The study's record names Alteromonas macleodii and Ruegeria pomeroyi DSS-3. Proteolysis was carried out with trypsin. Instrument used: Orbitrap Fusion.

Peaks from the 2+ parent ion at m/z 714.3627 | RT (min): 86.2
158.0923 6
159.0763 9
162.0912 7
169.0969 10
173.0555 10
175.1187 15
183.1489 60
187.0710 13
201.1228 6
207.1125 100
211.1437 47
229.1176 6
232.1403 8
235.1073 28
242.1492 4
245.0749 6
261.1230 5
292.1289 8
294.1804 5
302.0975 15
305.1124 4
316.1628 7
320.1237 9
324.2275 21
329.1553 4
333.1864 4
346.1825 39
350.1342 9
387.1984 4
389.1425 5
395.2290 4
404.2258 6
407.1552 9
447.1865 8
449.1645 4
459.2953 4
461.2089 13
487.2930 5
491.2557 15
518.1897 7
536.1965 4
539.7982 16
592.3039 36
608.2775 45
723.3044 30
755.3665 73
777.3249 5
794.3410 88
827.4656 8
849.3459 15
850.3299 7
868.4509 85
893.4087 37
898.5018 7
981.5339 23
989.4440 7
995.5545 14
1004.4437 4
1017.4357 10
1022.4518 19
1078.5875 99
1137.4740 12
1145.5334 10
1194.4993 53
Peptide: DAYPILYTSATGR (prob. 99%)
PTMs: none | Formula: C64H98N16O21 | Theoretical neutral mass: 1426.7092 Da | Mass error: +1.1 ppm | Bonds covered: 11 of 12 | Protein match: Glycine dehydrogenase (decarboxylating) (gcvP, Q5LLG8) | Residues: 787-799 | Taxon: Ruegeria pomeroyi
Peak labels: {"158.09": "y1-NH3", "159.08": "a2", "175.12": "y1", "187.07": "b2", "232.14": "y2", "316.16": "y3-NH3", "324.23": "internal-PIL", "333.19": "y3", "350.13": "b3", "387.20": "y4-NH3", "404.23": "y4", "447.19": "b4", "487.29": "internal-YPIL", "491.26": "y5", "539.80": "y10++", "592.30": "y6", "755.37": "y7", "868.45": "y8", "981.53": "y9", "1078.59": "y10"}
Further peaks fit a co-eluting peptide: SFGDEVADFDNGR (2+), giving b2 235.11, b3 292.13, y3 346.18, b4 407.16, y4 461.21, b5 536.20, y5 608.28, y6 723.30, y7 794.34, y8 893.41, y9 1022.45, y10 1137.47, y11 1194.50